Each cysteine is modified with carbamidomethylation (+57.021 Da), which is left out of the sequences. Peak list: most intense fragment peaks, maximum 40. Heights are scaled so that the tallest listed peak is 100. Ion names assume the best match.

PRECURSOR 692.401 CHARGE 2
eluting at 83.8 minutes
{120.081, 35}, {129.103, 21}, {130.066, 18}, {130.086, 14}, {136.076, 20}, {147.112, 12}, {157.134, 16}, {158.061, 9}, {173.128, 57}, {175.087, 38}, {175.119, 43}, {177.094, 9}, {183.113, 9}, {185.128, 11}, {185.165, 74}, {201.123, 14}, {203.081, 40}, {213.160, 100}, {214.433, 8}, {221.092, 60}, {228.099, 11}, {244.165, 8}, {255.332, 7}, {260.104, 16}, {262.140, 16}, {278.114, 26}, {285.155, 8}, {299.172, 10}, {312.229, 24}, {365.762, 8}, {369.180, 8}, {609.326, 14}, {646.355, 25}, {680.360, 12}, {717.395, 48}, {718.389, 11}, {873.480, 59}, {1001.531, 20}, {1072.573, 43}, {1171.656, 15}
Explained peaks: y(1) (175.119) | y(6) (646.355) | y(7) (717.395) | y(9) (873.480) | y(10) (1001.531) | y(11) (1072.573) | y(12) (1171.656) | b(2) (213.160) | b(3) (312.229) | a(2) (185.165) | int(QGV) (285.155) | int(VAQ) (299.172)
Top candidate: VLVAQGVAGSVLDR
Conf.: 0.99
Modifications: none
Chemical formula: C60H106N18O19
Monoisotopic mass: 1382.7882 Da
From protein: Inosine-5'-monophosphate dehydrogenase (AFUA_2G03610, Q4WHZ9)
Residues: 468-481
Organism: Aspergillus fumigatus
Stretches of unproven order: V1-L2, G6-V7, G9-D13

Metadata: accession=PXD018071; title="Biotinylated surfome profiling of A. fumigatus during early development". Species: Aspergillus fumigatus CEA10. Surface proteins of Aspergillus fumigatus were labelled with Sulfo-NHS-LC-Biotin at several developmental stages (dormant conidia, swollen conidia, germlings, hyphae). Biotinylated samples were compared with non-biotinylated controls, and PBS and SDS extracts were analysed separately. The sample: strain: CEA10; extract: SDS buffer extract. Digested with trypsin. The peptides were measured on Q Exactive HF.